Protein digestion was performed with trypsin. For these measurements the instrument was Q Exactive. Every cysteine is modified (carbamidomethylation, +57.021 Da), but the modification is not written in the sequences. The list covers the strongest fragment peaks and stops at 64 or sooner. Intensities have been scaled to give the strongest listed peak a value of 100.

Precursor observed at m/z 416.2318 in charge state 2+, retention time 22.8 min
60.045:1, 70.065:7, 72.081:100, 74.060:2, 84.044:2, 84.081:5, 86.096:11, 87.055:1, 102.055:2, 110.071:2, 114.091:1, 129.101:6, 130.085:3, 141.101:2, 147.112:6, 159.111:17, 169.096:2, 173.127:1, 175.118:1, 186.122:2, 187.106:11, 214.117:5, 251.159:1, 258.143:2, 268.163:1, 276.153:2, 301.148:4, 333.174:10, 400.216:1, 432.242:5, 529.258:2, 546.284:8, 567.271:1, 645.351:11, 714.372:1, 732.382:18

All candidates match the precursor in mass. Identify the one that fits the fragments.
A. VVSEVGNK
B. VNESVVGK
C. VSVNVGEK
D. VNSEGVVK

The answer is C. Matches among the b and y ions: 3 for A, 4 for B, 9 for C and 4 for D.

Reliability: near certain, 99%
Peak assignments: y1 at 147.112; y2 at 276.153; y3 at 333.174; y4 at 432.242; y5 at 546.284; y6 at 645.351; y7 at 732.382; b2 at 187.106; b4 at 400.216; y1-H2O at 129.101; y1-NH3 at 130.085; y2-H2O at 258.143; y5-NH3 at 529.258; y7-H2O at 714.372; b2-H2O at 169.096; b3-H2O at 268.163; a2 at 159.111; int(VN-CO) at 186.122; int(VN) at 214.117; int(SVN) at 301.148; imm. S at 60.045; imm. V at 72.081; imm. E-H2O at 84.044; imm. K-NH3 at 84.081; imm. N at 87.055; imm. E at 102.055